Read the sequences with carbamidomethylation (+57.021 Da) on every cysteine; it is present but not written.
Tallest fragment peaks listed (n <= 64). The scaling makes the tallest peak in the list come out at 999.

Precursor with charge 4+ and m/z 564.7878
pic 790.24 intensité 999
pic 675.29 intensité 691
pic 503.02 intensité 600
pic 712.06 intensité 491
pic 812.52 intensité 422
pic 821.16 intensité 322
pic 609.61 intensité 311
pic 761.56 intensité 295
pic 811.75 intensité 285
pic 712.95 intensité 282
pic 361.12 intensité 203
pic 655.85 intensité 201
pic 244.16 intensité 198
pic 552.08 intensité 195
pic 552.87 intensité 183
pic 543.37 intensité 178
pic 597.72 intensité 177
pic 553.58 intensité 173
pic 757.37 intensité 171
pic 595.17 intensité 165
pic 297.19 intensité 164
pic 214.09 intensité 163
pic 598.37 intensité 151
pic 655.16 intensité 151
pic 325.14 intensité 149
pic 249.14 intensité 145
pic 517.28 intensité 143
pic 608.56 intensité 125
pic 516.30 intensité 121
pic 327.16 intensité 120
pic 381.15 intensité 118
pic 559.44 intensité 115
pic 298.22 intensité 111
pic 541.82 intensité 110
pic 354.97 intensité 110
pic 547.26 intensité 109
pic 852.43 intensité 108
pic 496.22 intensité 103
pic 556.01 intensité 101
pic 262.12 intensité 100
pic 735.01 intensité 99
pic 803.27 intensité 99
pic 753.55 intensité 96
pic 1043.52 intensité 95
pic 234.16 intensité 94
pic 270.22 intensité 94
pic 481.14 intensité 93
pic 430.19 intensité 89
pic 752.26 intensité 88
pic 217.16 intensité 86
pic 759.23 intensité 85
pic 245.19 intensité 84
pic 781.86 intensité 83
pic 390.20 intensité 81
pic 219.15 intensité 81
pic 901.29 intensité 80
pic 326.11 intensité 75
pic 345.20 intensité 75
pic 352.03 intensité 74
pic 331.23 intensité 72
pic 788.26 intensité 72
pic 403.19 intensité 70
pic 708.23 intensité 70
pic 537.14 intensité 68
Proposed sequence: GVVNFVPGSGAEVGDYLVDHPK - 0.90
Modifications: none | Molecular formula: C102H154N26O32 | Error: -0.1 ppm | Intensity explained: 14% | Backbone bonds with an ion: 8 of 21 | From protein: 1-pyrroline-5-carboxylate dehydrogenase 2 (putC, P94391) | Residues: 229-250 | Precursor neutral mass: 2255.122 Da | Residues the ladder does not order: G1-F5, P7-V13, G14-Y16, P21-K22
Peaks accounted for:
244.16 y2
352.03 b4-H2O
381.15 y3
496.22 y4
517.28 b5
595.17 y5
598.37 b13-H2O²⁺ or b6-H2O
708.23 y6
752.26 b8-H2O
821.16 y16²⁺
1043.52 y9

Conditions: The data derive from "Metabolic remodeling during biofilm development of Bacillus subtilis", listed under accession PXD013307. In terms of species, the sample is from Bacillus subtilis subsp. subtilis NCIB 3610 = ATCC 6051 = DSM 10. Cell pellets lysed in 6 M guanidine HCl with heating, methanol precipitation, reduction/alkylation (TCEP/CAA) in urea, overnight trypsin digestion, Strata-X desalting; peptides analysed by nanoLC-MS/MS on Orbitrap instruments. Digestion of the proteins employed trypsin. MS2 fragmentation method: HCD. Fragment tolerance: 0.5 m/z.